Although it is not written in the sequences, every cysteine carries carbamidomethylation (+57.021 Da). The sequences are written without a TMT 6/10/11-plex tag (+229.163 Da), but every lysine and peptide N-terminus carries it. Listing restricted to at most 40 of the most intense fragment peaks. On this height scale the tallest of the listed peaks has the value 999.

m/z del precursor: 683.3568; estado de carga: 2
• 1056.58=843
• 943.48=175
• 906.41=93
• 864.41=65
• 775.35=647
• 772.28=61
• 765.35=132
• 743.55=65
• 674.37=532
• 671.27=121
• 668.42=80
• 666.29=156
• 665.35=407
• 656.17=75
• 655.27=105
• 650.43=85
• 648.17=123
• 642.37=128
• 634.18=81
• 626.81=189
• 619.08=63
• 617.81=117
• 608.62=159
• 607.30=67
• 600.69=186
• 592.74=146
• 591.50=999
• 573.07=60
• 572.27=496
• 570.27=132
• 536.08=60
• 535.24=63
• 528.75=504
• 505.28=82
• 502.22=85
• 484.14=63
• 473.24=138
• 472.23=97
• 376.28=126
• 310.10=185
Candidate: DIDTTPAISGF (prob. 0.99)
Molecular formula: C58[13C]4H97N12[15N]O21; Calculated mass: 1364.7027 Da; Explained intensity: 36%; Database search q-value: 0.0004; Species: Rattus norvegicus; Neutral mass: 1364.699 Da; Order taken from the database: D1-T5, P6-A7, S9-F11
Annotated peaks:
  591.50 y6
  1056.58 b8
  775.35 b5
  310.10 y3
  943.48 b7

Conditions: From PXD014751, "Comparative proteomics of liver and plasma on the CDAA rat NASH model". The sample comes from Rattus norvegicus. Experimental condition: strain: Han Wistar (RjHan:WI); time: 12 weeks on diet; diet: CDAA and CSAA animals mixed in one TMT plex. Digest: trypsin. Precursors were fragmented using CID; instrument: Orbitrap Fusion Lumos. Fragment masses are of low resolution, good to about 0.5 m/z.